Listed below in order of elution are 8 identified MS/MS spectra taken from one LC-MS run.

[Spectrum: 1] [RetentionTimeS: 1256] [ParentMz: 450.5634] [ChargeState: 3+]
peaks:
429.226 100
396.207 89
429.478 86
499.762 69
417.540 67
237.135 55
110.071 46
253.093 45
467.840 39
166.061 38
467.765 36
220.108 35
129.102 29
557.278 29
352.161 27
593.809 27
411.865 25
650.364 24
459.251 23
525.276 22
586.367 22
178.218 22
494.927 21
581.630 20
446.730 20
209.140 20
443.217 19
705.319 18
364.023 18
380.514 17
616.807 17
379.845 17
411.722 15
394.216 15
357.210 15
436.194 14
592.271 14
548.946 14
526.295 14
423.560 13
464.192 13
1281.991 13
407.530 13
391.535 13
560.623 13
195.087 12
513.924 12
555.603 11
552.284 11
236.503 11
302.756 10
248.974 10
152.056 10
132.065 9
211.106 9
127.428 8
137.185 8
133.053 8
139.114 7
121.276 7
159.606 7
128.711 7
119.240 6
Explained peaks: 650.364 (y5), 394.216 (y6 2+), 499.762 (y8 2+), 557.278 (y9 2+), 417.540 (y10 3+), 237.135 (b2), 352.161 (b3), 586.367 (y5-CH4SO), 467.765 (y8-CH4SO 2+), 525.276 (y9-CH4SO 2+), 616.807 (y10-H2O 2+), 209.140 (a2), 436.194 (int. PNHS), 464.192 (int. HDPN), 110.071 (imm H)
Rank 1: VHDPNHSKM[+15.9949]RL (0.90)
Theoretical neutral mass: 1348.6670 Da | Explained intensity: 32% | Cleavages seen: 5 of 10 | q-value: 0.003 | Protein match: KAT8 regulatory NSL complex subunit 1 (KANSL1, Q7Z3B3)

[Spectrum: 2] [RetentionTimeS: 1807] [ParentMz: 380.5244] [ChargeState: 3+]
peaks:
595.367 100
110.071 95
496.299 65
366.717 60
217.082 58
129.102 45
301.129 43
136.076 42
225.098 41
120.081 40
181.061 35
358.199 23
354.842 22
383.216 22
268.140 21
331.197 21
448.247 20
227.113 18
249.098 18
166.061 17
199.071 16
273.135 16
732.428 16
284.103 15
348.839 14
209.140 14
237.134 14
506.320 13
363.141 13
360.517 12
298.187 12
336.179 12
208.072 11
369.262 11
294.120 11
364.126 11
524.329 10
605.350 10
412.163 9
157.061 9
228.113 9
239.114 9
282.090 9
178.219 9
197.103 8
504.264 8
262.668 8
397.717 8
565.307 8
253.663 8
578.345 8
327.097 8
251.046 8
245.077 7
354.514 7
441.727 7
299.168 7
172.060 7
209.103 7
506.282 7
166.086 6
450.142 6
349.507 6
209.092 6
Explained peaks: 227.113 (y2), 383.216 (y3), 496.299 (y4), 595.367 (y5), 298.187 (y5 2+), 732.428 (y6), 366.717 (y6 2+), 448.247 (y7 2+), 299.168 (y7 3+), 245.077 (b2), 209.103 (y2-H2O), 578.345 (y5-NH3), 358.199 (y6-NH3 2+), 217.082 (a2), 209.140 (int. HV-CO), 237.134 (int. HV), 273.135 (int. YH-CO), 301.129 (int. YH), 369.262 (int. VIR), 506.320 (int. HVIR), 110.071 (imm H), 136.076 (imm Y)
Rank 1: DEYHVIRHA (0.99)
Theoretical neutral mass: 1138.5520 Da | Explained intensity: 54% | Cleavages seen: 6 of 8 | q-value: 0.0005 | Protein match: Glutaryl-CoA dehydrogenase, mitochondrial (GCDH, Q92947)

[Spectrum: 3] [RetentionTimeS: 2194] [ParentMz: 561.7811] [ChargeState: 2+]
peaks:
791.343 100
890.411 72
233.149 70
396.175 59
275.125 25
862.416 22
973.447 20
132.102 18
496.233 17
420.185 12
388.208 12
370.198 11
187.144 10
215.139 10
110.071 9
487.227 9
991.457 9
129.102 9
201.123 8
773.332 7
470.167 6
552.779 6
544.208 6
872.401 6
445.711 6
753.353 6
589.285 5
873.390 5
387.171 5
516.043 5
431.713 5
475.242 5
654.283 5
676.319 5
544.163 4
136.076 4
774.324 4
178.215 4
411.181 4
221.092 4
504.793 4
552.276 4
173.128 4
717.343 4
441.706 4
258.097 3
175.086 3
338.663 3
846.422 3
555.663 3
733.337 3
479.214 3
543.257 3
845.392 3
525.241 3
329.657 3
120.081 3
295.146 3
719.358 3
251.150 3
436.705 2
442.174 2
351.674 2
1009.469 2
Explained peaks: 132.102 (y1), 233.149 (y2), 275.125 (b2), 388.208 (b3), 475.242 (b4), 589.285 (b5), 295.146 (b5 2+), 676.319 (b6), 338.663 (b6 2+), 791.343 (b7), 396.175 (b7 2+), 890.411 (b8), 445.711 (b8 2+), 991.457 (b9), 496.233 (b9 2+), 215.139 (y2-H2O), 717.343 (y7-H2O), 370.198 (b3-H2O), 329.657 (b6-H2O 2+), 773.332 (b7-H2O), 774.324 (b7-NH3), 387.171 (b7-H2O 2+), 872.401 (b8-H2O), 873.390 (b8-NH3), 436.705 (b8-H2O 2+), 973.447 (b9-H2O), 487.227 (b9-H2O 2+), 862.416 (a8), 552.779 (precursor-H2O 2+), 173.128 (int. IS-CO), 201.123 (int. IS), 251.150 (int. HI), 110.071 (imm H)
Rank 1: HHISNSDVTI (0.99)
Theoretical neutral mass: 1121.5465 Da | Explained intensity: 80% | Cleavages seen: 8 of 9 | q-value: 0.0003 | Protein match: Partitioning defective 6 homolog gamma (PARD6G, Q9BYG4)

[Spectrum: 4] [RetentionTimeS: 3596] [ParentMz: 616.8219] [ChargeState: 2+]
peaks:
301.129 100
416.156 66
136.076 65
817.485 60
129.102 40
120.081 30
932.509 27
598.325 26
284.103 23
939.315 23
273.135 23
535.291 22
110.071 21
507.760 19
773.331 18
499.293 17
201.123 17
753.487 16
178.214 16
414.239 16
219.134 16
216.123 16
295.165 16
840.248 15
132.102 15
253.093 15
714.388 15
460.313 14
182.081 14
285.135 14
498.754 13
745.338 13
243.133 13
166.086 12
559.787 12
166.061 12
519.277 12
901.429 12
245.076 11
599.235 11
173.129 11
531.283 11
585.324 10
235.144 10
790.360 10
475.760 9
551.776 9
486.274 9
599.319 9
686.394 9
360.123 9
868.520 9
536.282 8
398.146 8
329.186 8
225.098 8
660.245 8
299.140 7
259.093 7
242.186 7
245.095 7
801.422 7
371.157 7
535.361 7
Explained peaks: 132.102 (y1), 219.134 (y2), 460.313 (y4), 817.485 (y7), 932.509 (y8), 535.291 (y9 2+), 301.129 (b2), 416.156 (b3), 660.245 (b5), 773.331 (b6), 901.429 (b7), 507.760 (b8 2+), 201.123 (y2-H2O), 753.487 (y7-CH4SO), 868.520 (y8-CH4SO), 398.146 (b3-H2O), 498.754 (b8-H2O 2+), 273.135 (a2), 745.338 (a6), 225.098 (int. HD-CO), 242.186 (int. LK), 245.095 (int. PM[+15.9949]), 253.093 (int. HD), 360.123 (int. DPM[+15.9949]), 486.274 (int. PM[+15.9949]LK), 686.394 (int. PM[+15.9949]LKLS), 110.071 (imm H), 136.076 (imm Y)
Rank 1: YHDPM[+15.9949]LKLSI (0.99)
Theoretical neutral mass: 1231.6271 Da | Explained intensity: 56% | Cleavages seen: 8 of 9 | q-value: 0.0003

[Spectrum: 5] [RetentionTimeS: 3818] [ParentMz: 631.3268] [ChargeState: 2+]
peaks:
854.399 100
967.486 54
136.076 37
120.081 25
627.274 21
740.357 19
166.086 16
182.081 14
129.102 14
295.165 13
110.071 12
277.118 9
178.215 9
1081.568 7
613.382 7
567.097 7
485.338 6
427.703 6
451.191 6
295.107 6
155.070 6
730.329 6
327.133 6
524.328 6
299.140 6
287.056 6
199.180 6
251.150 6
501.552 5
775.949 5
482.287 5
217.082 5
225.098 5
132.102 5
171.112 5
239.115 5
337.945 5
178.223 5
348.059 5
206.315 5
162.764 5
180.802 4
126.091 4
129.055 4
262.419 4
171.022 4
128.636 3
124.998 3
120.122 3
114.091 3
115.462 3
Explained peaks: 182.081 (y1), 295.165 (y2), 251.150 (b2), 627.274 (b6), 740.357 (b7), 854.399 (b8), 427.703 (b8 2+), 967.486 (b9), 225.098 (int. HS), 110.071 (imm H), 136.076 (imm Y)
Rank 1: IHSSSDINILY (0.99)
Theoretical neutral mass: 1260.6350 Da | Explained intensity: 53% | Cleavages seen: 6 of 10 | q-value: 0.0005 | Protein match: Zinc finger protein 862 (ZNF862, O60290)

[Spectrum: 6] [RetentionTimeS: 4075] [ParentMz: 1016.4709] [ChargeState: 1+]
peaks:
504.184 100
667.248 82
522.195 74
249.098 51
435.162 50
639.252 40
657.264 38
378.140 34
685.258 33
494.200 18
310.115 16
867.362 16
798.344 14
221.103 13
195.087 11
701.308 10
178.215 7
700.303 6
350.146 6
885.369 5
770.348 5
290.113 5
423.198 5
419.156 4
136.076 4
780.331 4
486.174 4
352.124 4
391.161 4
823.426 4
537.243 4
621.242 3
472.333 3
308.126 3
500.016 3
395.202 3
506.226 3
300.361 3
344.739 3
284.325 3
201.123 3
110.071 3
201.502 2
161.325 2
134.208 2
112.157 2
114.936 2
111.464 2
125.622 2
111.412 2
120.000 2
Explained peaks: 249.098 (b2), 378.140 (b3), 435.162 (b4), 522.195 (b5), 685.258 (b6), 798.344 (b7), 885.369 (b8), 201.123 (y2-H2O), 504.184 (b5-H2O), 667.248 (b6-H2O), 780.331 (b7-H2O), 867.362 (b8-H2O), 221.103 (a2), 350.146 (a3), 494.200 (a5), 657.264 (a6), 770.348 (a7), 290.113 (int. GSY-H2O), 308.126 (int. GSY), 110.071 (imm H), 136.076 (imm Y)
Rank 1: [-17.0265]-QHEGSYLSI (0.99)
Theoretical neutral mass: 1015.4611 Da | Explained intensity: 78% | Cleavages seen: 7 of 8 | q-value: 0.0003 | Protein match: 26S proteasome non-ATPase regulatory subunit 12 (PSMD12, O00232)

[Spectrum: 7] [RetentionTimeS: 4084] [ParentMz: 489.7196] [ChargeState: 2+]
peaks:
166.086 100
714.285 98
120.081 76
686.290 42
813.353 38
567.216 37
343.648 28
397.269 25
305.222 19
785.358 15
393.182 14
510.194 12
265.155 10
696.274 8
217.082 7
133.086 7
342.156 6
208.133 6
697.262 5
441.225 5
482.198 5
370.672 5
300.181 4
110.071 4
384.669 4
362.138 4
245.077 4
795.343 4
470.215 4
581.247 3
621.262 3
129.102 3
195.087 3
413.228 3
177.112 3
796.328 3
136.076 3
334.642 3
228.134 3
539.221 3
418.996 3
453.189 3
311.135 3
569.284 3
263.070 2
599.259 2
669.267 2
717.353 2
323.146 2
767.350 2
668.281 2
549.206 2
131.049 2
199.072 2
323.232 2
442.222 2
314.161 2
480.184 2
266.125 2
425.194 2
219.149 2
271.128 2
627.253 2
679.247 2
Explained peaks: 166.086 (y1), 265.155 (y2), 245.077 (b2), 510.194 (b4), 567.216 (b5), 714.285 (b6), 813.353 (b7), 549.206 (b5-H2O), 696.274 (b6-H2O), 697.262 (b6-NH3), 795.343 (b7-H2O), 796.328 (b7-NH3), 217.082 (a2), 482.198 (a4), 539.221 (a5), 686.290 (a6), 785.358 (a7), 195.087 (int. HG), 266.125 (int. QH), 323.146 (int. QHG), 342.156 (int. HGF), 441.225 (int. HGFV), 470.215 (int. QHGF), 110.071 (imm H), 120.081 (imm F)
Rank 1: DEQHGFVF (0.99)
Theoretical neutral mass: 977.4243 Da | Explained intensity: 73% | Cleavages seen: 5 of 7 | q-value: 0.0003 | Protein match: Folliculin (FLCN, Q8NFG4)

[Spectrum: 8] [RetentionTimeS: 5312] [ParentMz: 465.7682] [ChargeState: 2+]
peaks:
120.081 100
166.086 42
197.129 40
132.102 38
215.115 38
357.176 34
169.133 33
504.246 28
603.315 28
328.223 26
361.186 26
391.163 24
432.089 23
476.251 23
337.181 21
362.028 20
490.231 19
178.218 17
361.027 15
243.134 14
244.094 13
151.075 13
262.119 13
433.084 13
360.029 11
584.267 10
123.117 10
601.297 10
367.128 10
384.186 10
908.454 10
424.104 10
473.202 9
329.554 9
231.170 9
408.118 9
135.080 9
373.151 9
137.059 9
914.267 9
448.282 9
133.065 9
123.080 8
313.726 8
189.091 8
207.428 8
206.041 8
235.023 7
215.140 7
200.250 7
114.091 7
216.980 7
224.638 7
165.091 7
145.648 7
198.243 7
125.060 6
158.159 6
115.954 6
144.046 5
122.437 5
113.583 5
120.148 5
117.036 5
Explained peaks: 132.102 (y1), 231.170 (y2), 328.223 (y3), 243.134 (b2), 357.176 (b3), 504.246 (b4), 603.315 (b5), 114.091 (y1-H2O), 215.140 (a2), 476.251 (a4), 361.186 (int. NFV), 373.151 (int. ENF-H2O), 391.163 (int. ENF), 490.231 (int. ENFV), 120.081 (imm F)
Rank 1: IENFVPVL (0.99)
Theoretical neutral mass: 929.5222 Da | Explained intensity: 40% | Cleavages seen: 6 of 7 | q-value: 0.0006 | Protein match: Protein flightless-1 homolog (FLII, Q13045)

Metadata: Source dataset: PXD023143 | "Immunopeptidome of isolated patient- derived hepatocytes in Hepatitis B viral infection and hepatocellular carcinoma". Sample organism: Homo sapiens. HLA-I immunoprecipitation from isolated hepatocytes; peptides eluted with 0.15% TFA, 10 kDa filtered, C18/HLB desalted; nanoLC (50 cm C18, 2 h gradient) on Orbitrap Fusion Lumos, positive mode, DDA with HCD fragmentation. Sample conditions: extract: HLA-I bound peptides (immunoprecipitation). Protease treatment was omitted before the peptides were measured. Precursors were fragmented using HCD; instrument: Orbitrap Fusion Lumos.